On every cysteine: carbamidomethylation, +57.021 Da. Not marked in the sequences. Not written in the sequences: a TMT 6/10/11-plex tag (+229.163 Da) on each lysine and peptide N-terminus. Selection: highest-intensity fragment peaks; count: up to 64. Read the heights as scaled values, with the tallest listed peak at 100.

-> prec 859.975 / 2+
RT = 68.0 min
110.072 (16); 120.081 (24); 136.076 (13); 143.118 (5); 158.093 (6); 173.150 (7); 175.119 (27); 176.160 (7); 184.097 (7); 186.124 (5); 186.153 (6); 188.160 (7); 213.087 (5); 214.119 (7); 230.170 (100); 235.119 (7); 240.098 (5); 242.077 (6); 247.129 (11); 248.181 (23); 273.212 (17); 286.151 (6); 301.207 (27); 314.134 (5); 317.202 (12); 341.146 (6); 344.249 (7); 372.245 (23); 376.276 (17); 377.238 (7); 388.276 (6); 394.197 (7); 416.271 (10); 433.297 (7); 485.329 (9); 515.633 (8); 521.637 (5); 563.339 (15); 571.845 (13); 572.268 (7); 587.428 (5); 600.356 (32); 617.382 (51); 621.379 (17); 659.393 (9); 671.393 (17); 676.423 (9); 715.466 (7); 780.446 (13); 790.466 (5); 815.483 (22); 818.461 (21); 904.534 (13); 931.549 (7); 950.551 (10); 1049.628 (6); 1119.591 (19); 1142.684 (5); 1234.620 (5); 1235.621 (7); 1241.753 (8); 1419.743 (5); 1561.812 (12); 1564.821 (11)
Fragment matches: 175.119 [y1 +R]; 1119.591 [y9]; 1234.620 [y10 +D]; 301.207 [b1 +A]; 372.245 [b2 +A]; 485.329 [b3 +L]; 600.356 [b4 +D]; 671.393 [b5 +A]; 818.461 [b6 +F]; 931.549 [b7 +I]; 158.093 [y1-NH3]; 286.151 [y2-NH3]; 273.212 [a1]; 344.249 [a2]; 790.466 [a6]; 120.081 [immonium F]; 230.170 [tag ion]; 1235.621 [y10 iso1]
ID: AALDAFIQQTQQR
Match confidence: 0.99
Theoretical neutral mass: 1717.9314 Da | Matched intensity: 44% | Backbone bonds with an ion: 8 of 12 | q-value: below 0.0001 | Protein's organism: Synechococcus elongatus | Stretches of unproven order: Q8-Q12

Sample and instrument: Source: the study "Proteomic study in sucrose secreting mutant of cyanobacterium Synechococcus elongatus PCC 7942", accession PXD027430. The sample originates from Synechococcus elongatus PCC 7942 = FACHB-805. Conditions of this sample: strain: PCC 7942. Digestion of the proteins employed trypsin. The mass spectrometer used for acquisition was Q Exactive HF.